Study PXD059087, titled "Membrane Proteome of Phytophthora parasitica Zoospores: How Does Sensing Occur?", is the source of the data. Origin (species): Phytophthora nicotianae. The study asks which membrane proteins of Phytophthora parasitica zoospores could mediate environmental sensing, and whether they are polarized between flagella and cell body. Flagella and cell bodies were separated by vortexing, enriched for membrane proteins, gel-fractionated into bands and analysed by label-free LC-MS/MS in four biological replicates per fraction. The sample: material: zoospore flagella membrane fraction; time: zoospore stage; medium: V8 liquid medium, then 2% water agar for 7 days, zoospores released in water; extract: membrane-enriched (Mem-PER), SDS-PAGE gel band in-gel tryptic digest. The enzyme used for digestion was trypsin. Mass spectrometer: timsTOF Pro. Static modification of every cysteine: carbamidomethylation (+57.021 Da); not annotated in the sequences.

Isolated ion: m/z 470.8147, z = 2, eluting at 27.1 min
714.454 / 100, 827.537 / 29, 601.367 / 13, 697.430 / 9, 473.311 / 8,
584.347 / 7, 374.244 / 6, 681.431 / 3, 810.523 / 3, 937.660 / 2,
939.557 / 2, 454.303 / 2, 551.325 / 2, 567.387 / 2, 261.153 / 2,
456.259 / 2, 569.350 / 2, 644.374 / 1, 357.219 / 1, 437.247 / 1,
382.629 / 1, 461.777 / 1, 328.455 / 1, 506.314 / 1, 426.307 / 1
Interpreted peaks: y_2 = 261.15; y_3-17 = 357.22; y_3 = 374.24; internal ILQV = 454.30; y_4 = 473.31; b_5 = 567.39; y_5-17 = 584.35; y_5 = 601.37; y_6-17 = 697.43; y_6 = 714.45; y_7 = 827.54
Proposed sequence: IILQVLNK
Match probability: 0.99
Chemical formula: C44H81N11O11
Precursor error: +3.3 ppm
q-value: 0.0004
Precursor neutral mass: 939.615 Da
Order not shown by the fragments: N7-K8